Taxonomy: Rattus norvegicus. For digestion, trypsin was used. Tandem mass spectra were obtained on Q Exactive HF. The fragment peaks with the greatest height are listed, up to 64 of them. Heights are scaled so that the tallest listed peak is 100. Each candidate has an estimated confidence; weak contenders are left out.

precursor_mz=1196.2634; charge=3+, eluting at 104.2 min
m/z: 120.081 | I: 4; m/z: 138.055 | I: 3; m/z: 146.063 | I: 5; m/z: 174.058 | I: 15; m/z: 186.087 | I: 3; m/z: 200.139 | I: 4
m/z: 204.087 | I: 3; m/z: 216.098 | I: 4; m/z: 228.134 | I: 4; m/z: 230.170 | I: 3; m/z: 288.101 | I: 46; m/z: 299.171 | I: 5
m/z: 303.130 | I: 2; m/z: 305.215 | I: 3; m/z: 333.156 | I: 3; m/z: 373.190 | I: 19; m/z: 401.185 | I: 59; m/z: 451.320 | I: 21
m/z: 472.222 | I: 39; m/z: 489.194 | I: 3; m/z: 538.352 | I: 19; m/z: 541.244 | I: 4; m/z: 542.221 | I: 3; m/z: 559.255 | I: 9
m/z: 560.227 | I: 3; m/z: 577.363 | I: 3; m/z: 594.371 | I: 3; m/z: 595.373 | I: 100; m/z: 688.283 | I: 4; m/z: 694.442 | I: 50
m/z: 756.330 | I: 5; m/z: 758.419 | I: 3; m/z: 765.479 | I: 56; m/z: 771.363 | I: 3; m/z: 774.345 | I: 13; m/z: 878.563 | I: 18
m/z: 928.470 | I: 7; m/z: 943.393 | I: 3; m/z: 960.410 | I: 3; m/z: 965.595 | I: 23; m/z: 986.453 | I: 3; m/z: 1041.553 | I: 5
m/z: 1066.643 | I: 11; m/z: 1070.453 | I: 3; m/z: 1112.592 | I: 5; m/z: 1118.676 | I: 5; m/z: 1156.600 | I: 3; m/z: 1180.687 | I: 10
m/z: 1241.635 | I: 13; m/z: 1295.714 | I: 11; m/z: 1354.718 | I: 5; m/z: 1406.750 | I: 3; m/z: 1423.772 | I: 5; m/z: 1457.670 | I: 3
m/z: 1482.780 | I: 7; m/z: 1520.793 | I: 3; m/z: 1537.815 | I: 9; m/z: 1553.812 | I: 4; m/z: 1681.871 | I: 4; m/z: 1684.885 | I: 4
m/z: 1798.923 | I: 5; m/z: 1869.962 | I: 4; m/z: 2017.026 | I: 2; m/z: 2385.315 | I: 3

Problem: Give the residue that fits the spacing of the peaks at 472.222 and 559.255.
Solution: A residue mass of 87.032, that of serine (S), matches the observed gap of 87.033.

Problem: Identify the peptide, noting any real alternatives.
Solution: {"[+42.0106]-MNLASQSGEAGAGQLLFANFNQDNTSLAVGSK[+304.2071]": "very strong"}

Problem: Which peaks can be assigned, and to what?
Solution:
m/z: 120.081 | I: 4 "imm(F)"; m/z: 138.055 | I: 3 "?"; m/z: 146.063 | I: 5 "a1"; m/z: 174.058 | I: 15 "b1"; m/z: 186.087 | I: 3 "int GQ"; m/z: 200.139 | I: 4 "int NL-CO"
m/z: 204.087 | I: 3 "?"; m/z: 216.098 | I: 4 "int SQ"; m/z: 228.134 | I: 4 "int NL"; m/z: 230.170 | I: 3 "?"; m/z: 288.101 | I: 46 "b2"; m/z: 299.171 | I: 5 "int NLA"
m/z: 303.130 | I: 2 "int SQS"; m/z: 305.215 | I: 3 "whole tag"; m/z: 333.156 | I: 3 "int FAN"; m/z: 373.190 | I: 19 "a3"; m/z: 401.185 | I: 59 "b3"; m/z: 451.320 | I: 21 "y1"
m/z: 472.222 | I: 39 "b4"; m/z: 489.194 | I: 3 "?"; m/z: 538.352 | I: 19 "y2"; m/z: 541.244 | I: 4 "b5-H2O"; m/z: 542.221 | I: 3 "?"; m/z: 559.255 | I: 9 "b5"
m/z: 560.227 | I: 3 "?"; m/z: 577.363 | I: 3 "y3-H2O"; m/z: 594.371 | I: 3 "?"; m/z: 595.373 | I: 100 "y3"; m/z: 688.283 | I: 4 "?"; m/z: 694.442 | I: 50 "y4"
m/z: 756.330 | I: 5 "b7-H2O"; m/z: 758.419 | I: 3 "?"; m/z: 765.479 | I: 56 "y5"; m/z: 771.363 | I: 3 "?"; m/z: 774.345 | I: 13 "b7"; m/z: 878.563 | I: 18 "y6"
m/z: 928.470 | I: 7 "?"; m/z: 943.393 | I: 3 "?"; m/z: 960.410 | I: 3 "b9"; m/z: 965.595 | I: 23 "y7"; m/z: 986.453 | I: 3 "?"; m/z: 1041.553 | I: 5 "?"
m/z: 1066.643 | I: 11 "y8"; m/z: 1070.453 | I: 3 "b11-H2O"; m/z: 1112.592 | I: 5 "?"; m/z: 1118.676 | I: 5 "?"; m/z: 1156.600 | I: 3 "?"; m/z: 1180.687 | I: 10 "y9"
m/z: 1241.635 | I: 13 "?"; m/z: 1295.714 | I: 11 "y10"; m/z: 1354.718 | I: 5 "?"; m/z: 1406.750 | I: 3 "y11-NH3"; m/z: 1423.772 | I: 5 "y11"; m/z: 1457.670 | I: 3 "b15"
m/z: 1482.780 | I: 7 "?"; m/z: 1520.793 | I: 3 "y12-NH3"; m/z: 1537.815 | I: 9 "y12"; m/z: 1553.812 | I: 4 "?"; m/z: 1681.871 | I: 4 "?"; m/z: 1684.885 | I: 4 "y13"
m/z: 1798.923 | I: 5 "y14"; m/z: 1869.962 | I: 4 "y15"; m/z: 2017.026 | I: 2 "y16"; m/z: 2385.315 | I: 3 "?"

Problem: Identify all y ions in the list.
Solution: y1, y2, y3, y4, y5, y6, y7, y8, y9, y10, y11, y12, y13, y14, y15 and y16.

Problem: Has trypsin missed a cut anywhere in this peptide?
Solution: The peptide contains none.

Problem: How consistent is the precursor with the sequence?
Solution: Calculation gives m/z 1196.2637, hence an error of -0.3 ppm.

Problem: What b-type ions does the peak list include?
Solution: b1, b2, b3, b4, b5, b7, b9 and b15.